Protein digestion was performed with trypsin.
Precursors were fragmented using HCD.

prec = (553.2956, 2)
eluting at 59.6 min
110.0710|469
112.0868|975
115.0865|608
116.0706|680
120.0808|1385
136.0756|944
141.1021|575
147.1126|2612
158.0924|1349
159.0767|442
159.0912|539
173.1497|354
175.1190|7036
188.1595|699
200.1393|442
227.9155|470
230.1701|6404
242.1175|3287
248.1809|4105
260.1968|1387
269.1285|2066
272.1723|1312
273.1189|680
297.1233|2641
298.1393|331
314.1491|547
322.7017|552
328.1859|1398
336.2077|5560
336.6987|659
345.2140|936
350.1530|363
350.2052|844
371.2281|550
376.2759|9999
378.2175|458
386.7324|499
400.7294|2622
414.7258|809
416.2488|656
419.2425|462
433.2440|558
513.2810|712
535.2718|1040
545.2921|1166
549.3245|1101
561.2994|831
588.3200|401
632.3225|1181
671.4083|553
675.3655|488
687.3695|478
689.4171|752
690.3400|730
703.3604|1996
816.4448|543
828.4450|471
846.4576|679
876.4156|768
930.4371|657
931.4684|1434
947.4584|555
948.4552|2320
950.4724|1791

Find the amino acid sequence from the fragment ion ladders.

Precursor: m/z 553.2956; charge: 2+; neutral mass: 1104.577 Da.

Reading from the C-terminal end, the y series starts at water plus a proton (19.018):
y1 175.1190: +156.1012 = R
y? 561.2994: +386.1804 = a gap that this step does not resolve
y? 690.3400: +129.0406 = E
Whole peptide (MH+) minus the last y ion: 415.24 = W with the terminal +229.16

With a proton (1.007) as the starting point, the b ladder from the N-terminus reads:
b1 416.2488: +415.2415 = W with the terminal +229.16
b2 545.2921: +129.0433 = E
b3 632.3225: +87.0304 = S
b4 703.3604: +71.0379 = A
b5 816.4448: +113.0844 = L/I
b6 931.4684: +115.0236 = D
Last b -> MH+ - H2O (whole peptide): 156.10 = R

The matching peptide is [+229.1629]-WESALDR; 1104.577 Da is its calculated mass. The masses do not tell L from I, so that choice is not read from the ladders.

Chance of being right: 99%
Peak identities: 112.09 (imm. R-NH3), 158.09 (y1-NH3), 159.09 (imm. W), 175.12 (y1), 230.17 (tag ion), 273.12 (y2-NH3), 416.25 (b1), 545.29 (b2), 561.30 (y5), 632.32 (b3), 675.37 (a4), 690.34 (y6), 703.36 (b4), 816.44 (b5), 931.47 (b6)